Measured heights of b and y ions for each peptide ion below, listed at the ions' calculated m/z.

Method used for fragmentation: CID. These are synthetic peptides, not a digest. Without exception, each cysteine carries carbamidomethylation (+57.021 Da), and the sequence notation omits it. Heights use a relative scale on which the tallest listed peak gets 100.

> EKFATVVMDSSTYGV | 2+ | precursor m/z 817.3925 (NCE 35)
  258.145 4 <b2>
  338.171 11 <y3>
  388.221 1 <b7++>
  405.213 5 <b3>
  439.219 8 <y4>
  476.250 11 <b4>
  511.255 2 <b9++>
  526.251 8 <y5>
  577.298 12 <b5>
  598.287 3 <b11++>
  613.283 19 <y6>
  676.366 51 <b6>
  728.310 33 <y7>
  730.342 12 <b13++>
  752.871 3 <y14++>
  758.853 44 <b14++>
  775.435 53 <b7>
  859.350 86 <y8>
  906.475 38 <b8>
  958.419 100 <y9>
  1021.502 27 <b9>
  1057.487 16 <y10>
  1108.534 8 <b10>
  1158.535 11 <y11>
  1195.566 5 <b11>
  1229.572 3 <y12>
  1296.614 19 <b12>
  1376.640 6 <y13>
  1459.677 3 <b13>
  1516.699 1 <b14>

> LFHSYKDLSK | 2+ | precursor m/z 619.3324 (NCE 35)
  234.145 8 <y2>
  261.160 3 <b2>
  347.229 25 <y3>
  377.211 2 <y6++>
  388.708 2 <b6++>
  398.219 20 <b3>
  420.727 1 <y7++>
  446.222 3 <b7++>
  462.256 20 <y4>
  485.251 8 <b4>
  489.256 100 <y8++>
  502.764 5 <b8++>
  546.280 8 <b9++>
  562.790 23 <y9++>
  590.351 13 <y5>
  648.314 7 <b5>
  753.414 21 <y6>
  776.409 4 <b6>
  840.446 51 <y7>
  891.436 31 <b7>
  977.505 20 <y8>
  1004.520 10 <b8>
  1091.552 16 <b9>
  1124.573 1 <y9>

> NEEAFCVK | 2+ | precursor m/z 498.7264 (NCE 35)
  147.113 2 <y1>
  244.093 37 <b2>
  246.181 3 <y2>
  277.144 1 <y4++>
  373.135 18 <b3>
  377.184 1 <y6++>
  406.212 14 <y3>
  441.705 5 <y7++>
  444.173 15 <b4>
  553.280 30 <y4>
  591.241 4 <b5>
  624.317 43 <y5>
  751.272 2 <b6>
  753.360 100 <y6>
  850.340 5 <b7>
  882.403 1 <y7>

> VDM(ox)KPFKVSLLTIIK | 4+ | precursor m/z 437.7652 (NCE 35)
  147.113 5 <y1>
  187.144 11 <y3++>
  215.103 14 <b2>
  237.668 14 <y4++>
  245.620 2 <b4++>
  260.197 14 <y2>
  288.155 1 <b7+++>
  294.147 7 <b5++>
  294.210 7 <y5++>
  321.177 1 <b8+++>
  338.902 1 <y9+++>
  350.188 2 <b9+++>
  362.138 2 <b3>
  367.681 1 <b6++>
  373.281 28 <y3>
  387.925 12 <y10+++>
  394.268 1 <y7++>
  420.276 11 <y11+++>
  443.802 3 <y8++>
  459.260 14 <b12+++>
  462.974 3 <y12+++>
  474.329 100 <y4>
  490.233 2 <b4>
  507.850 2 <y9++>
  524.778 3 <b9++>
  534.649 2 <b14+++>
  581.320 69 <b10++>
  581.384 69 <y10++>
  587.286 11 <b5>
  587.413 11 <y5>
  629.910 4 <y11++>
  637.862 37 <b11++>
  688.386 17 <b12++>
  693.958 1 <y12++>
  700.497 1 <y6>
  734.354 2 <b6>
  744.928 7 <b13++>
  767.475 1 <y13++>
  787.529 2 <y7>
  801.470 1 <b14++>
  862.449 1 <b7>
  886.597 1 <y8>
  961.518 1 <b8>
  1014.692 1 <y9>
  1048.550 1 <b9>

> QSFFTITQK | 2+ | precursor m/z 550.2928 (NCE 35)
  216.098 6 <b2>
  245.155 1 <y4++>
  275.171 8 <y2>
  363.166 19 <b3>
  369.213 5 <y6++>
  376.219 76 <y3>
  442.747 10 <y7++>
  486.263 5 <y8++>
  489.303 61 <y4>
  510.235 8 <b4>
  590.351 100 <y5>
  611.282 3 <b5>
  724.366 5 <b6>
  737.419 71 <y6>
  825.414 4 <b7>
  884.488 23 <y7>
  953.473 10 <b8>
  971.520 8 <y8>

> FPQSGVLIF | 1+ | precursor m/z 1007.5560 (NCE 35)
  373.187 3 <b3>
  460.219 4 <b4>
  517.241 3 <b5>
  548.344 1 <y5>
  616.309 13 <b6>
  635.376 1 <y6>
  729.393 31 <b7>
  763.435 4 <y7>
  842.477 100 <b8>
  860.488 9 <y8>

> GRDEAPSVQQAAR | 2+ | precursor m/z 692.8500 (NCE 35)
  214.130 5 <b2>
  246.156 3 <y2>
  313.648 1 <b6++>
  317.193 2 <y3>
  329.157 23 <b3>
  357.164 1 <b7++>
  380.209 1 <y7++>
  406.698 2 <b8++>
  428.735 5 <y8++>
  445.252 4 <y4>
  458.199 42 <b4>
  464.254 1 <y9++>
  470.728 2 <b9++>
  528.775 1 <y10++>
  529.237 24 <b5>
  534.757 4 <b10++>
  570.276 4 <b11++>
  573.310 10 <y5>
  586.289 1 <y11++>
  605.794 1 <b12++>
  626.289 2 <b6>
  664.339 4 <y12++>
  672.379 8 <y6>
  713.321 4 <b7>
  759.411 8 <y7>
  812.390 16 <b8>
  856.464 100 <y8>
  927.501 85 <y9>
  940.448 11 <b9>
  1056.543 36 <y10>
  1068.507 7 <b10>
  1139.544 7 <b11>
  1171.570 27 <y11>
  1210.581 19 <b12>

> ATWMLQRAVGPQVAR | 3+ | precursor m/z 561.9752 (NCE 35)
  173.092 1 <b2>
  173.116 1 <y3++>
  175.119 1 <y1>
  237.145 1 <y4++>
  246.156 3 <y2>
  285.672 19 <y5++>
  314.182 21 <y6++>
  345.224 5 <y3>
  359.171 4 <b3>
  363.716 4 <y7++>
  399.235 1 <y8++>
  444.231 13 <b7++>
  473.283 8 <y4>
  477.286 11 <y9++>
  479.750 48 <b8++>
  490.212 5 <b4>
  529.284 54 <b9++>
  541.315 41 <y10++>
  570.336 41 <y5>
  597.857 30 <y11++>
  603.296 6 <b5>
  606.321 2 <b11++>
  627.357 100 <y6>
  663.377 25 <y12++>
  670.351 2 <b12++>
  719.885 5 <b13++>
  726.426 21 <y7>
  731.354 3 <b6>
  755.403 2 <b14++>
  756.417 66 <y13++>
  797.463 5 <y8>
  806.941 1 <y14++>
  887.456 2 <b7>
  953.564 1 <y9>
  958.493 15 <b8>
  1057.561 12 <b9>
  1114.583 6 <b10>

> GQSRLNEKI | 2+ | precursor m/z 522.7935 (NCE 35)
  186.087 6 <b2>
  215.114 1 <b4++>
  260.197 12 <y2>
  273.119 1 <b3>
  386.737 1 <y6++>
  389.239 2 <y3>
  393.199 1 <b7++>
  429.220 9 <b4>
  430.253 10 <y7++>
  457.246 34 <b8++>
  494.283 1 <y8++>
  503.282 3 <y4>
  542.305 9 <b5>
  616.366 2 <y5>
  656.347 29 <b6>
  772.468 1 <y6>
  785.390 100 <b7>
  859.500 8 <y7>
  913.485 10 <b8>
  987.558 1 <y8>

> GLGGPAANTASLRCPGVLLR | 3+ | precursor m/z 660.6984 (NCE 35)
  201.147 1 <y3++>
  228.134 1 <b3>
  279.192 1 <y5++>
  285.156 5 <b4>
  288.203 1 <y2>
  327.719 1 <y6++>
  382.208 1 <b5>
  401.287 1 <y3>
  407.734 1 <y7++>
  453.246 2 <b6>
  485.784 2 <y8++>
  500.355 1 <y4>
  524.283 3 <b7>
  542.326 2 <y9++>
  557.377 1 <y5>
  583.817 2 <b13++>
  585.842 10 <y10++>
  621.361 4 <y11++>
  638.326 1 <b8>
  654.430 5 <y6>
  671.885 8 <y12++>
  712.359 1 <b15++>
  728.906 37 <y13++>
  739.373 1 <b9>
  764.425 27 <y14++>
  790.404 1 <b17++>
  799.943 8 <y15++>
  810.410 1 <b10>
  814.460 2 <y7>
  846.946 1 <b18++>
  848.470 88 <y16++>
  876.981 15 <y17++>
  897.442 2 <b11>
  905.491 100 <y18++>
  970.561 1 <y8>
  1010.527 1 <b12>
  1083.646 1 <y9>
  1170.678 1 <y10>
  1241.715 1 <y11>

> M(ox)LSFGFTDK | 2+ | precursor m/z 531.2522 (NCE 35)
  261.127 27 <b2>
  262.140 5 <y2>
  284.142 2 <y5++>
  348.159 11 <b3>
  357.676 1 <y6++>
  363.187 13 <y3>
  401.193 1 <y7++>
  457.735 1 <y8++>
  495.227 3 <b4>
  510.256 22 <y4>
  552.249 1 <b5>
  567.277 24 <y5>
  699.317 3 <b6>
  714.346 39 <y6>
  800.365 1 <b7>
  801.378 100 <y7>
  914.462 5 <y8>
  915.392 4 <b8>